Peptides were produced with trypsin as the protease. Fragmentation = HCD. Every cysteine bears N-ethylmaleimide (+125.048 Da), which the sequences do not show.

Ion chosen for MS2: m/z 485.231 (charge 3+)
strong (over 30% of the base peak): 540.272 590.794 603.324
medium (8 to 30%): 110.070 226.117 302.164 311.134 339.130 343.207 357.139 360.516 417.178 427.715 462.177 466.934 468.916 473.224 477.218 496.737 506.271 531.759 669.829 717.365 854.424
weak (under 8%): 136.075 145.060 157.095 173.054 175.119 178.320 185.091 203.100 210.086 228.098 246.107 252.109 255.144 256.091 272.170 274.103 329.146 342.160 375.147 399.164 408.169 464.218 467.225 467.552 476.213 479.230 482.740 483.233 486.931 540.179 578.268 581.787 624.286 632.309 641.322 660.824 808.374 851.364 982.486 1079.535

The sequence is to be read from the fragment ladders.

The 3+ precursor ion, m/z 485.231, has neutral mass 1452.671 Da.

For the y series, read from the C-terminus and start from water plus a proton (19.018):
y1 175.119: +156.101 = R
y2 272.170: +97.051 = P
y3 343.207: +71.037 = A
y4 506.271: +163.064 = Y
y5 603.324: +97.053 = P
y6 717.365: +114.041 = N
y7 854.424: +137.059 = H
y8 982.486: +128.062 = Q
y9 1079.535: +97.049 = P
From the end of the y ladder to the whole peptide (MH+): 374.14 = a gap, not read here

Starting from a proton (1.007), the b series reads from the N-terminus:
b2 173.054: +172.047 = a gap consistent with D + G
b3 274.103: +101.049 = T
b4 375.147: +101.044 = T
b? 851.364: +476.217 = a gap, not read here

These singly charged ions give only part of the sequence: [gap 172.047]TTPQHNPYAPR.

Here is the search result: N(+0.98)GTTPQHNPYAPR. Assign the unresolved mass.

- N(+0.98)G: calculated 172.048, observed 172.047
Calculated mass 1452.675 Da; observed 1452.671 Da.

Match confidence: 99%
Labelled peaks: 110.070 is Imm-H; 136.075 is Imm-Y; 145.060 is a2; 173.054 is b2; 175.119 is y1; 185.091 is TT-H2O internal; 203.100 is TT internal; 226.117 is PQ internal; 246.107 is a3; 252.109 is HN internal; 255.144 is y2-NH3; 256.091 is b3-H2O; 272.170 is y2; 274.103 is b3; 302.164 is y5 2+; 343.207 is y3; 357.139 is b4-H2O; 375.147 is b4; 417.178 is b8-H2O 2+; 427.715 is y7 2+; 477.218 is PQHN internal; 479.230 is parent-H2O 3+; 483.233 is y8-NH3 2+; 506.271 is y4; 531.759 is y9-NH3 2+; 540.272 is y9 2+; 581.787 is y10-H2O 2+; 590.794 is y10 2+; 603.324 is y5; 632.309 is y11-H2O 2+; 641.322 is y11 2+; 660.824 is y12-H2O 2+; 669.829 is y12 2+; 717.365 is y6; 851.364 is b8; 854.424 is y7; 982.486 is y8; 1079.535 is y9